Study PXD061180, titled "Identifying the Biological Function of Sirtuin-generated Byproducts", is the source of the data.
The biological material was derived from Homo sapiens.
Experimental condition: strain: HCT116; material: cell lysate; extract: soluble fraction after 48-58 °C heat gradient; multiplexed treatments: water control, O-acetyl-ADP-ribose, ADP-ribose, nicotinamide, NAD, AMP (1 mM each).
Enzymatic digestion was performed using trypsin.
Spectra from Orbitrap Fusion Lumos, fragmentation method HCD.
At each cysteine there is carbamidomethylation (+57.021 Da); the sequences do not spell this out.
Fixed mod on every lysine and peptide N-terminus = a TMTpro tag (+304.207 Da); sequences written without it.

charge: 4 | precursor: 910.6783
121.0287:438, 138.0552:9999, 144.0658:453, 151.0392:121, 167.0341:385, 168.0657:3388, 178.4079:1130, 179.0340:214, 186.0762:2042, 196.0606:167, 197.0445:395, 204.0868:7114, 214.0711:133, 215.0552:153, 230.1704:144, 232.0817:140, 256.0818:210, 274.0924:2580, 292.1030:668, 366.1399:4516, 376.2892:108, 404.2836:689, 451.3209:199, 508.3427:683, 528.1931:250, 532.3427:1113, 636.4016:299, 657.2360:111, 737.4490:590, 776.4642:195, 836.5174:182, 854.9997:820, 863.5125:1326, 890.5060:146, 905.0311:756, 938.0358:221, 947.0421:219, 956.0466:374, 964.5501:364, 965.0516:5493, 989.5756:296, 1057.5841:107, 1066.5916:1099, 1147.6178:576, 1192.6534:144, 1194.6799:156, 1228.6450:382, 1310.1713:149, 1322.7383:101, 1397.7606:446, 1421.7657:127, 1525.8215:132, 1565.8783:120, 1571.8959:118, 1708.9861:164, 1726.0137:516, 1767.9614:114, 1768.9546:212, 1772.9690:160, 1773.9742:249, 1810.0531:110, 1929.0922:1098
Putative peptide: VQPFN[Glycan:HexNAc4Hex5NeuAc1]VTQGK (90%)
Calculated mass: 3638.6841 Da
Share of listed intensity explained: 84%
Cleavages seen: 8 of 9
Protein's organism: Homo sapiens
Neutral mass: 3638.684 Da
Peak assignments:
y1: 451.3209
y2: 508.3427
y3: 636.4016
y4: 737.4490
y5: 836.5174
y8: 1194.6799
y9: 1322.7383
b1: 404.2836
b2: 532.3427
b4: 776.4642
b5: 890.5060
b6: 989.5756
a1: 376.2892
ox HexNAc fragment: 138.0552
ox HexNAc fragment: 144.0658
ox HexNAc-2H2O: 168.0657
ox HexNAc-H2O: 186.0762
ox HexNAc: 204.0868
ox NeuAc-H2O: 274.0924
ox NeuAc: 292.1030
ox HexHexNAc: 366.1399
ox Hex2HexNAc: 528.1931
ox HexHexNAcNeuAc: 657.2360
Y0++: 863.5125
Y1++: 965.0516
Y2++: 1066.5916
Y3++: 1147.6178
Y4++: 1228.6450
Y0: 1726.0137
Y1: 1929.0922